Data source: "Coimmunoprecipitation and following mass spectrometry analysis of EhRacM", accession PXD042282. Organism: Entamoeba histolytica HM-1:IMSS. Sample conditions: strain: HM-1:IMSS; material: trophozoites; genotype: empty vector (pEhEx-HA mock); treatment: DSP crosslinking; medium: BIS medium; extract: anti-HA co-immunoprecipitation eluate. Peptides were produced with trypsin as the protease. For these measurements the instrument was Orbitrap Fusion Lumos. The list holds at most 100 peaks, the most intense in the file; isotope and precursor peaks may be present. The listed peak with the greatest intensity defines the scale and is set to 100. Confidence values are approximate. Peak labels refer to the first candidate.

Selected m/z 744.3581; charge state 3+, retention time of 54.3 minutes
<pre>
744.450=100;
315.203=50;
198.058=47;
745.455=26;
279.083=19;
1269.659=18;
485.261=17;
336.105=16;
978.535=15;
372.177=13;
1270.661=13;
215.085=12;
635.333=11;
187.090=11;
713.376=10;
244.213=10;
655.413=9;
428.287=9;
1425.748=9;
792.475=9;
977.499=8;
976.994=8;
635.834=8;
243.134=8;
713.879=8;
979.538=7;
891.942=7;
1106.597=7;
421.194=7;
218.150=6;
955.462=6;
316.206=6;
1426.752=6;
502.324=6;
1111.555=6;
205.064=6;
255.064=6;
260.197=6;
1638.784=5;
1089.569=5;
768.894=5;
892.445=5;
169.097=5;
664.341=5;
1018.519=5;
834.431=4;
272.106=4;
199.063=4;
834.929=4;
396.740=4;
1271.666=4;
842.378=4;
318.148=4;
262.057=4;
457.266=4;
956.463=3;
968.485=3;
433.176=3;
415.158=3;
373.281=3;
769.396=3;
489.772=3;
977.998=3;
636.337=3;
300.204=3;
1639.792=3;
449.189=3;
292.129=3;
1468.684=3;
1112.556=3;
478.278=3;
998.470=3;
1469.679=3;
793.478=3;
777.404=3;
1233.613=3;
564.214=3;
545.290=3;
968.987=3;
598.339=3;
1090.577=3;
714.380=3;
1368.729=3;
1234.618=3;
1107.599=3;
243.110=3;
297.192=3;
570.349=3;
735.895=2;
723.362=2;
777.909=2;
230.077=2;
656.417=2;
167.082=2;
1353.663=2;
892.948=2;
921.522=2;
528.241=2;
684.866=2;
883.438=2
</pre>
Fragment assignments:
m/z 218.150: y2+ +AK
m/z 315.203: y3+ +P
m/z 428.287: y4+ +L
m/z 655.413: y7+ +GGI
m/z 792.475: y8+ +H
m/z 396.740: y8++
m/z 921.522: y9+ +E
m/z 978.535: y10+ +G
m/z 489.772: y10++
m/z 1106.597: y11+ +Q
m/z 1269.659: y12+ +Y
m/z 635.333: y12++
m/z 1368.729: y13+ +V
m/z 684.866: y13++
m/z 1425.748: y14+ +G
m/z 713.376: y14++
m/z 777.404: y15++ +Q
m/z 834.431: y16++ +N
m/z 891.942: y17++ +D
m/z 976.994: y19++ +GL
m/z 279.083: b2+ +MM[Oxidation]
m/z 336.105: b3+ +G
m/z 449.189: b4+ +L
m/z 564.214: b5+ +D
m/z 297.192: y3-H2O+
m/z 1089.569: y11-NH3+
m/z 545.290: y11-NH3++
m/z 768.894: y15-NH3++
m/z 968.485: y19-NH3++
m/z 215.085: b2-CH4SO+
m/z 272.106: b3-CH4SO+
m/z 421.194: a4+
m/z 169.097: int. PA
m/z 205.064: int. M[Oxidation]G
m/z 230.077: int. DN
m/z 243.110: int. NQ
m/z 292.129: int. YQ
m/z 318.148: int. M[Oxidation]GL
m/z 415.158: int. DNQG
m/z 433.176: int. M[Oxidation]GLD
m/z 316.206: y3+ isotope
m/z 635.834: y12++ isotope
m/z 636.337: y12++ 2nd isotope
m/z 656.417: y7+ isotope
m/z 713.879: y14++ isotope
m/z 714.380: y14++ 2nd isotope
m/z 769.396: y15-NH3++ isotope
m/z 777.909: y15++ isotope
m/z 793.478: y8+ isotope
m/z 834.929: y16++ isotope
m/z 892.445: y17++ isotope
m/z 892.948: y17++ 2nd isotope
m/z 968.987: y19-NH3++ isotope
m/z 977.499: y19++ isotope
m/z 977.998: y19++ 2nd isotope
m/z 979.538: y10+ isotope
m/z 1090.577: y11-NH3+ isotope
m/z 1107.599: y11+ isotope
m/z 1270.661: y12+ isotope
m/z 1271.666: y12+ 2nd isotope
m/z 1426.752: y14+ isotope
Leading candidate: MM[Oxidation]GLDNQGVYQGEHGGILPAK
P(correct): 75%
Also possible: M[Oxidation]MGLDNQGVYQGEHGGILPAK (25%)
The fragments leave the site open.
Taxon: Entamoeba histolytica